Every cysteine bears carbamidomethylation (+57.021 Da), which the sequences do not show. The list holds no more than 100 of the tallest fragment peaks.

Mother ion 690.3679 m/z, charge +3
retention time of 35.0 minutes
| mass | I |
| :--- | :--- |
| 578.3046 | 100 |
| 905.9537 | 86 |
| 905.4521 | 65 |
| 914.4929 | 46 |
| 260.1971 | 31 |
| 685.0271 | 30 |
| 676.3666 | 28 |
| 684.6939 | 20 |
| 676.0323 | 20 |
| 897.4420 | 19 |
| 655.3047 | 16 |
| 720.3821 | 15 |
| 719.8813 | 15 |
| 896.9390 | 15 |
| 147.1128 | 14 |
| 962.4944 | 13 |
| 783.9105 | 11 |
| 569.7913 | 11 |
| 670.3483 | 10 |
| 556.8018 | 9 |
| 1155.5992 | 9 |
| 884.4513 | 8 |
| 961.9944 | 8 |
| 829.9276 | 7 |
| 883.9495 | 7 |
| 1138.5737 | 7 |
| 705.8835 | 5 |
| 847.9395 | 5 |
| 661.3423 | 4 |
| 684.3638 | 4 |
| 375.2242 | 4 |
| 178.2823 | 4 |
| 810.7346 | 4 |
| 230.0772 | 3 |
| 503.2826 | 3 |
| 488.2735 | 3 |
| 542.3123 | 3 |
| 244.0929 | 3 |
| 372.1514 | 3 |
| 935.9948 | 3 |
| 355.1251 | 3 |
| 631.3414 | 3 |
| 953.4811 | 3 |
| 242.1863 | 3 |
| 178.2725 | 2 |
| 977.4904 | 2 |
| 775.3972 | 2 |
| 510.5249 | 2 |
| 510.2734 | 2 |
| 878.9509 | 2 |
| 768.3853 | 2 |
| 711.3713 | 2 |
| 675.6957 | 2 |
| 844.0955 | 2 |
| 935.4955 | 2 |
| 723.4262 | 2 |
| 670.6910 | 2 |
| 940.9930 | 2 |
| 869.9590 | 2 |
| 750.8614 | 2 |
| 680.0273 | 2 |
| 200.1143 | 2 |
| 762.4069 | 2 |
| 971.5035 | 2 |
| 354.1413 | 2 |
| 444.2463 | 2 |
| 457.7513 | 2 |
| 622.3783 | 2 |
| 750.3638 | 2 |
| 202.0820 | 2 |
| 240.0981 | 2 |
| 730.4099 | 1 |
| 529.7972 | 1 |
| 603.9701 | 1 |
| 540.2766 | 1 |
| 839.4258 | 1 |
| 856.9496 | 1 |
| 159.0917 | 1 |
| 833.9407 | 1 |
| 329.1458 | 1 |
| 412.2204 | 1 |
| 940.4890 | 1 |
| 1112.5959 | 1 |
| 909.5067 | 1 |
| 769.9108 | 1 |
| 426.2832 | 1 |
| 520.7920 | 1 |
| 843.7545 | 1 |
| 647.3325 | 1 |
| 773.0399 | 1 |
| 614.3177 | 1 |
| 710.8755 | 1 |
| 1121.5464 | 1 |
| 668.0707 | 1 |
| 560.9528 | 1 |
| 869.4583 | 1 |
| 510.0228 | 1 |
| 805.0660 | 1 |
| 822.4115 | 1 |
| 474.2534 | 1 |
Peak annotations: y1 147.11, W immonium 159.09, b1 200.11, int ND-CO 202.08, int ND 230.08, y2-H2O 242.19, int QD 244.09, y2 260.20, int QQD 372.15, y3 375.22, int PSVQ 412.22, b3 426.28, y8^2+ 457.75, y4 503.28, b8^2+ 520.79, int PSVQQ 540.28, b9-NH3^2+ 569.79, b9^2+ 578.30, y5-NH3 614.32, b5-NH3 622.38, y5 631.34, int PSVQQD 655.30, b11-H2O^2+ 661.34, b11^2+ 670.35, parent-H2O^3+ 684.36, parent-NH3^3+ 684.69, parent-NH3^3+ isotope 685.03, b12-H2O^2+ 710.88, b12-NH3^2+ 711.37, b12^2+ 719.88, b12^2+ isotope 720.38, b6-NH3 723.43, y6 730.41, b13-NH3^2+ 775.40, b13^2+ 783.91, y14^2+ 822.41, b14-NH3^2+ 839.43, b14^2+ 847.94, y15^2+ 878.95, b15-NH3^2+ 896.94, b15-NH3^2+ isotope 897.44, b15^2+ 905.45, b15^2+ isotope 905.95, b7-NH3 909.51, y8 914.49, y16^2+ 935.50, y16^2+ isotope 935.99, b16-NH3^2+ 953.48, b16^2+ 961.99, b16^2+ isotope 962.49, b9-NH3 1138.57, b9 1155.60
Candidate sequences:
1. (+43.01)-RLIGRTWNDPSVQQDIK: leaning, 80%

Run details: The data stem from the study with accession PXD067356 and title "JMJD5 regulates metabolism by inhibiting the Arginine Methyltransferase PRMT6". Species in the dataset: Homo sapiens and Mus musculus. Digestion enzyme: trypsin. Instrument used: Orbitrap Fusion Lumos. Fragmentation used: HCD.